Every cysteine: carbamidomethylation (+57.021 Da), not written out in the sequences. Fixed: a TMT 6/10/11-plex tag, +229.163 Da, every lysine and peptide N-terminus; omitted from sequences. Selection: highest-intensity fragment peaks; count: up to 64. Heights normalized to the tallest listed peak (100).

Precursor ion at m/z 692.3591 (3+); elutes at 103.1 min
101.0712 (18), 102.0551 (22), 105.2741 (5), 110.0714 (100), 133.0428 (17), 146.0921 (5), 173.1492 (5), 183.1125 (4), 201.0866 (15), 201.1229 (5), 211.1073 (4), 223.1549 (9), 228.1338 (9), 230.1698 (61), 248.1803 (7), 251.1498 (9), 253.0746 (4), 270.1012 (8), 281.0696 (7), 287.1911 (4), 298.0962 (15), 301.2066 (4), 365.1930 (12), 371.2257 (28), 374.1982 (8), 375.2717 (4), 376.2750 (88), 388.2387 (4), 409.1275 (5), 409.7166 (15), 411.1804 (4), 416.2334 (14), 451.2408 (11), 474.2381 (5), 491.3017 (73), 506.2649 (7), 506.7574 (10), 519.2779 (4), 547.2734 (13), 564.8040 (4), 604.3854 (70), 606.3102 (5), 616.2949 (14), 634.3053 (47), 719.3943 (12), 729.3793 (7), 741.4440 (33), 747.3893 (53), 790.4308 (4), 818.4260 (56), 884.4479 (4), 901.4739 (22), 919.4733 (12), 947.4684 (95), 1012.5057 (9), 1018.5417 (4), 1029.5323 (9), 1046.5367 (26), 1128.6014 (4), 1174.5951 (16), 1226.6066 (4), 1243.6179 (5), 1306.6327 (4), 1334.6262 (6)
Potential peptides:
  GEMSLAEVQCHLDK, probability 0.99
Precursor mass error: -1.8 ppm; Backbone bonds with an ion: 13 of 13; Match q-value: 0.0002; Measured neutral mass: 2074.055 Da
Ions assigned:
101.0712 imm(Q)
102.0551 imm(E)
110.0714 imm(H)
133.0428 imm(C(cam))
183.1125 internal SL-H2O
201.0866 internal AE
201.1229 internal SL
223.1549 internal HL-CO
228.1338 internal VQ
230.1698 cleaved tag
251.1498 internal HL
270.1012 internal CH-CO
287.1911 b1
298.0962 internal CH
371.2257 y4++
376.2750 y1
388.2387 a2
411.1804 internal CHL
416.2334 b2
451.2408 y5++
491.3017 y2
506.2649 y6-H2O++
506.7574 y6-NH3++
519.2779 a3
547.2734 b3
564.8040 y7++
604.3854 y3
606.3102 a4
616.2949 b4-H2O
634.3053 b4
719.3943 a5
729.3793 b5-H2O
741.4440 y4
747.3893 b5
790.4308 a6
818.4260 b6
884.4479 y5-NH3
901.4739 y5
919.4733 a7
947.4684 b7
1012.5057 y6-NH3
1018.5417 a8
1029.5323 y6
1046.5367 b8
1128.6014 y7
1174.5951 b9
1306.6327 a10
1334.6262 b10

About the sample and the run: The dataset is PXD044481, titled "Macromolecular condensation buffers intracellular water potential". Sample from Mus musculus. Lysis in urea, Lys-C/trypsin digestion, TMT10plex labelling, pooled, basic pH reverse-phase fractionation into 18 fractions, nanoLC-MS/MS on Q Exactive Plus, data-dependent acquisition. Sample conditions: material: primary lung fibroblasts; tmt channels: control, hypoosmotic, hyperosmotic, low temperature, high temperature (duplicates) mixed in one run. The proteins underwent trypsin digestion. Fragmentation = HCD.